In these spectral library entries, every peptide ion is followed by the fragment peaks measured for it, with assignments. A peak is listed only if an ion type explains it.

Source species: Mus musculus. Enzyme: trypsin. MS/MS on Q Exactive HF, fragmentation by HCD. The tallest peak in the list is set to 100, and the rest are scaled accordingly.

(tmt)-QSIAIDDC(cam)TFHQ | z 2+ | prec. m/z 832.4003
120.08		16 = imm F,
133.04		4 = imm C(cam),
147.08		9 = y1,
230.17		100 = intact tag,
266.12		3 = y2-H2O,
284.14		21 = y2,
330.23		9 = a1,
358.23		14 = b1,
427.25		3 = b2-H2O,
445.26		18 = b2,
530.35		4 = a3,
540.33		5 = b3-H2O,
558.34		19 = b3,
629.38		34 = b4,
742.47		12 = b5,
857.49		12 = b6,
972.52		14 = b7
Certainty: secure, 99%